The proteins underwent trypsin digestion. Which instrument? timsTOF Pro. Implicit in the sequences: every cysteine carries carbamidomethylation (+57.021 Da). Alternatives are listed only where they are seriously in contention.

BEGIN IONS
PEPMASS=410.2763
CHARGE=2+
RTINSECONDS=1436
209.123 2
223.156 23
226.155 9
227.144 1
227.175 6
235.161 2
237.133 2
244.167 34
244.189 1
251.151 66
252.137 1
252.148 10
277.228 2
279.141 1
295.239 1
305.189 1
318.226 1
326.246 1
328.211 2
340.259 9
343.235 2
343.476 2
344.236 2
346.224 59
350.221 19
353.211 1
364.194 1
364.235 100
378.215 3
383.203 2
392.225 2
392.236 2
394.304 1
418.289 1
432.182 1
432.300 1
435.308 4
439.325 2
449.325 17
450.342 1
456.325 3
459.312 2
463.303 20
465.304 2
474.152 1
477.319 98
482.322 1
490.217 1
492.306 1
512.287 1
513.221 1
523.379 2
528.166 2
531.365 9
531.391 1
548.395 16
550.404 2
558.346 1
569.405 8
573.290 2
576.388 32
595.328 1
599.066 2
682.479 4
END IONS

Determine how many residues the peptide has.
It has 7 residues.

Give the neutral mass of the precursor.
Computed: 818.538 Da. Method: (m/z − 1.00728) × 2.

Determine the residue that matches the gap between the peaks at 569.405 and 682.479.
Spacing 113.074 -> leucine or isoleucine (L/I), residue mass 113.084.

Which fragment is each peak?
223.156 is a2 | 226.155 is y2-18 | 227.175 is internal-LL | 244.167 is y2 | 251.151 is b2 | 326.246 is internal-LLV | 346.224 is b3-18 | 364.235 is b3 | 435.308 is a4 | 456.325 is y4 | 463.303 is b4 | 548.395 is a5 | 569.405 is y5 | 576.388 is b5 | 682.479 is y6

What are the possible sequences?
HLLVIPK
Match confidence: probable
Alternative assignments: none in contention